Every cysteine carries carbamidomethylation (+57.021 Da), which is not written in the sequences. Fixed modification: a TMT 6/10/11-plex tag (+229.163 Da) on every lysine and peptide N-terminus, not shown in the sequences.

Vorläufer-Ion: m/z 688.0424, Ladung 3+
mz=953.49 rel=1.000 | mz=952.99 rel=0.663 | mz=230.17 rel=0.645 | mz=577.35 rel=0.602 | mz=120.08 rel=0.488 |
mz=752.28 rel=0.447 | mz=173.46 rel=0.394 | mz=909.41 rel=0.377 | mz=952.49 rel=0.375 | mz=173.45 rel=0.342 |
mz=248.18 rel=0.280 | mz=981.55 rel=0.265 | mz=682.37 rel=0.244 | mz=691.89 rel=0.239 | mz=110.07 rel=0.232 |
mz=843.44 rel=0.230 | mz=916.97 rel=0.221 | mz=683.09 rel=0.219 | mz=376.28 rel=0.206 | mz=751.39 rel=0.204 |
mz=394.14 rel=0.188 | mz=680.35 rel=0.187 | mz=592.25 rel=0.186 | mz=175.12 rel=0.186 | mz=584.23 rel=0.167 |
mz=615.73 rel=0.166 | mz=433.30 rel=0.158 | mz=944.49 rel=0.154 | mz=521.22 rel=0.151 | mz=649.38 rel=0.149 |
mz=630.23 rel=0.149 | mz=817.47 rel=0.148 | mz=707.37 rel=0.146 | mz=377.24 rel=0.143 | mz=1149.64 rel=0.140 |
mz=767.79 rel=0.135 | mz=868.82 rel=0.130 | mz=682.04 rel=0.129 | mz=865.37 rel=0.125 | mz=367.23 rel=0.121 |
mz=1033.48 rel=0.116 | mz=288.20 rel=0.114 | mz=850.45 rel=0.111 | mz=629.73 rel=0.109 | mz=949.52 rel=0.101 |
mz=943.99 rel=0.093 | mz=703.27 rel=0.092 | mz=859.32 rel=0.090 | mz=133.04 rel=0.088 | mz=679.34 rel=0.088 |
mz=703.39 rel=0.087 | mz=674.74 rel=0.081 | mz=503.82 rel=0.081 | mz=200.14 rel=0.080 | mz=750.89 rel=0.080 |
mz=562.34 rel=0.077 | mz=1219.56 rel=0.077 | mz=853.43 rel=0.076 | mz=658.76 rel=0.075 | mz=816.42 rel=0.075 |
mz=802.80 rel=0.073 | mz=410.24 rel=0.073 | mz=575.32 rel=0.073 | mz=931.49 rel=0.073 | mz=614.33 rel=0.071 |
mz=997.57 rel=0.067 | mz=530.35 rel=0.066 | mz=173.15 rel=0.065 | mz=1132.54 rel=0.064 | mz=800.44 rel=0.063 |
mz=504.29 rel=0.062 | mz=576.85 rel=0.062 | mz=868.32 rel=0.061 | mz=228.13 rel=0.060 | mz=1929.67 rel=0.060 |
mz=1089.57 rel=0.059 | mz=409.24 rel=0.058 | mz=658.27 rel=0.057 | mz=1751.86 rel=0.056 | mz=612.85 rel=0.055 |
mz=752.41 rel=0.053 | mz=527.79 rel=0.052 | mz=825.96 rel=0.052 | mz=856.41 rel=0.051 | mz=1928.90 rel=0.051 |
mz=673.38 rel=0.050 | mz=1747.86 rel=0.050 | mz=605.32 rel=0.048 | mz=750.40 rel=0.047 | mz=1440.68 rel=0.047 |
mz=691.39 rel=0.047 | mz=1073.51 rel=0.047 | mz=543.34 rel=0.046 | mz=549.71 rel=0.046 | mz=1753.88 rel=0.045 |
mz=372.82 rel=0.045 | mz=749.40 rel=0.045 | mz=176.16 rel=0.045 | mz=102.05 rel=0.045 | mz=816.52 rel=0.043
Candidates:
1. FSTDNDFKSEGK, 99%
Modified residues: only the fixed ones
Formula: C83[13C]12H147N18[15N]3O29
Theoretical neutral mass: 2061.0987 Da
Precursor mass error: +3.2 ppm
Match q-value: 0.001
Protein match: Testis-specific gene 13 protein (TSGA13, Q96PP4)
Location: 178-189
Peak identities: y1 (376.28), y2 (433.30), y3 (562.34), y4 (649.38), y5++ (503.82), y6++ (577.35), y8++ (691.89), y9++ (749.40), y11++ (843.44), b1 (377.24), b4 (680.35), b6 (909.41), b8++ (707.37), b9++ (750.89), precursor-H2O+++ (682.04), precursor-NH3+++ (682.37), imm(E) (102.05), imm(F) (120.08), cleaved tag (230.17)

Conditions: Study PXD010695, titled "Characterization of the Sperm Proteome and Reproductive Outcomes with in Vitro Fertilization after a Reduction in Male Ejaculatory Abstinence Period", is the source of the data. The sample analysed here came from Homo sapiens. Sperm proteins digested with trypsin; label-free LC-MS/MS proteomics and analysis of lysine modifications (trimethyl, butyryl, propionyl, malonyl). Experimental condition: material: sperm from semen; clinical group: normal. Proteins were cut into peptides with trypsin. Tandem mass spectra were obtained on Orbitrap Fusion by means of HCD fragmentation.